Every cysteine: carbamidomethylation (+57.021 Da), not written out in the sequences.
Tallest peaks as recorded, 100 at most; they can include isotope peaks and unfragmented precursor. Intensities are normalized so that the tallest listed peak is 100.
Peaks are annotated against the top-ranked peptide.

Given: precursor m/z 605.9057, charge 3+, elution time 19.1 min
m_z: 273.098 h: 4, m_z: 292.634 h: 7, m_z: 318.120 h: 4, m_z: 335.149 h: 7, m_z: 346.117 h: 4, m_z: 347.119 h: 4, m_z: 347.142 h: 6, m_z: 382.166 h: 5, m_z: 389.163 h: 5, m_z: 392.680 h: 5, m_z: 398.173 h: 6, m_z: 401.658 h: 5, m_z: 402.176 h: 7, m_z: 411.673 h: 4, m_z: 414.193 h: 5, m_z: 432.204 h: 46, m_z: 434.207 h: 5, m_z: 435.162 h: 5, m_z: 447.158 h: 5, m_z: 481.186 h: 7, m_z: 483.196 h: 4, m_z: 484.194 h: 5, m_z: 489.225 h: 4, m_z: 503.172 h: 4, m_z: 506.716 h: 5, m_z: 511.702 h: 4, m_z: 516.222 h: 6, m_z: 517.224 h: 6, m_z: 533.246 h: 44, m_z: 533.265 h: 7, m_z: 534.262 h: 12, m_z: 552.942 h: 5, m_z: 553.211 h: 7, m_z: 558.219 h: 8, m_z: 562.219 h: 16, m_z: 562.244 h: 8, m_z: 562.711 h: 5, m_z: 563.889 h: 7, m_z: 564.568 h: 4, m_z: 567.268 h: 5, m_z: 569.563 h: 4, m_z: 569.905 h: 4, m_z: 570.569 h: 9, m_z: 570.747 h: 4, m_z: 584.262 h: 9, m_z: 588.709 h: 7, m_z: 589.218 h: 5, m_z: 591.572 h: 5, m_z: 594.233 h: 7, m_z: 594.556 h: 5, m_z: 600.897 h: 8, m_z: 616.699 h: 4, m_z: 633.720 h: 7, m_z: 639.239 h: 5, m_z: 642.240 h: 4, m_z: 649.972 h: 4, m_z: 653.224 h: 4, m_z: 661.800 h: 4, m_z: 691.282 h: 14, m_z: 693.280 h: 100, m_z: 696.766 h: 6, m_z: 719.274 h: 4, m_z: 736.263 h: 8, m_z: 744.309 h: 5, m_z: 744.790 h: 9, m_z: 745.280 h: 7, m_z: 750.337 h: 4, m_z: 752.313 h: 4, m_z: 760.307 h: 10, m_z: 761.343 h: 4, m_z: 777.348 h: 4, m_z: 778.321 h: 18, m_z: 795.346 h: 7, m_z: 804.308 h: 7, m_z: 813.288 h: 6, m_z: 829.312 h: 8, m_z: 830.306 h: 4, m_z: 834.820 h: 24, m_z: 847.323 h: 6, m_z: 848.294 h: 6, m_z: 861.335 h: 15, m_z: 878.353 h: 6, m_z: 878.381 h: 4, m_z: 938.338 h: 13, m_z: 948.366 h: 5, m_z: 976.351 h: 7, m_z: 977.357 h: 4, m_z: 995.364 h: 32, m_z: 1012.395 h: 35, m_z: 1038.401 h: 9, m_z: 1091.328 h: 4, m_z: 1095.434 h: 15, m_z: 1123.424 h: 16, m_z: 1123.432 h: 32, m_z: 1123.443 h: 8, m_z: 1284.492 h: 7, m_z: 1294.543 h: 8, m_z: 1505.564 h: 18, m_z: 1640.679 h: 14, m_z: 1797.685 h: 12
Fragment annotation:
m/z 335.149: y2
m/z 432.204: y3
m/z 533.246: y4
m/z 693.280: y5
m/z 347.142: y5++
m/z 878.353: y7
m/z 1038.401: y8
m/z 1505.564: y12
m/z 834.820: y13++
m/z 562.244: b4
m/z 691.282: b5
m/z 778.321: b6
m/z 938.338: b7
m/z 995.364: b8
m/z 1123.424: b9
m/z 562.219: b9++
m/z 642.240: b10++
m/z 318.120: y2-NH3
m/z 414.193: y3-H2O
m/z 516.222: y4-NH3
m/z 804.308: y6-NH3
m/z 861.335: y7-NH3
m/z 760.307: b6-H2O
m/z 553.211: b9-H2O++
m/z 633.720: b10-NH3++
m/z 1095.434: a9
m/z 346.117: internal CGQ
Leading candidate: FYNHESCGQCTPCR [99%]
Modifications: only the fixed ones
Theoretical neutral mass: 1814.6923 Da
Precursor mass error: +1.6 ppm
Share of listed intensity explained: 49%
Backbone bonds with an ion: 11 of 13
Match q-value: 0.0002
Protein match: NADH-quinone oxidoreductase subunit F (nuoF, A0A3M7TES4)
Protein positions: 348-361
Order taken from the database: N3-H4, C13-R14

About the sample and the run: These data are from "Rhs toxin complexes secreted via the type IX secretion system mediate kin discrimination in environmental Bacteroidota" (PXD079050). The sample analysed here came from Chryseobacterium nematophagum. The sample: material: culture supernatant (secreted proteins); genotype: wild type; time: overnight culture; extract: TCA precipitation. Enzyme used for proteolysis: trypsin. Instrument = timsTOF HT.